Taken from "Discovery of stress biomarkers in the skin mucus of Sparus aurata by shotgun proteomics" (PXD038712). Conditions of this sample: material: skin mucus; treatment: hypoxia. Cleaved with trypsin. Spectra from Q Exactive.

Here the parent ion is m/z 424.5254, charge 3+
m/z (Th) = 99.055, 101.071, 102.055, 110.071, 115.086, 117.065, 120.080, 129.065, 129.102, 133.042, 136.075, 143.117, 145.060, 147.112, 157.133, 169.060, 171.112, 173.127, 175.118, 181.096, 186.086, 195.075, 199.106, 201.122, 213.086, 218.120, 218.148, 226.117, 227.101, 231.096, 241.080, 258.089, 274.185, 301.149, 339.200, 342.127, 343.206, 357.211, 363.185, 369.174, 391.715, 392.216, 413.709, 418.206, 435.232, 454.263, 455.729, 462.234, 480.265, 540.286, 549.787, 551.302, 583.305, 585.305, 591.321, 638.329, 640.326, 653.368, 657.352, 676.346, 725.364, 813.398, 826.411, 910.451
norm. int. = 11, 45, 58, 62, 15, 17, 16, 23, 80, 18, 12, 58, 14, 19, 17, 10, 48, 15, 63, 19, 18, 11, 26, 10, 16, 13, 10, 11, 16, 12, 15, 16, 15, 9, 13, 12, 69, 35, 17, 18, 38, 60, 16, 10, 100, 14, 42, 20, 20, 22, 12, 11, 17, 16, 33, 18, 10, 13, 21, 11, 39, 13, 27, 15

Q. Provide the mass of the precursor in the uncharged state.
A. 1270.554 Da = 3 × (m/z − 1.00728).

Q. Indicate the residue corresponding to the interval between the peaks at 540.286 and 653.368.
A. Difference 113.082, in line with leucine or isoleucine (L/I) (residue mass 113.084).

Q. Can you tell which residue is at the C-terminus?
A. R, that is, arginine.

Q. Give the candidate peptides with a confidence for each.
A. GSGC(cam)PC(cam)IHEVR
Assignment confidence: 99%

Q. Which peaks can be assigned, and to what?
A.
175.118 y1
274.185 y2
540.286 y4
653.368 y5
813.398 y6
910.451 y7
455.729 y7++
145.060 b2
117.065 a2
102.055 immonium E
110.071 immonium H
133.042 immonium C(cam)

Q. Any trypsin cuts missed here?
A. None were missed.

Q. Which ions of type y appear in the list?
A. y1, y2, y4, y5, y6 and y7.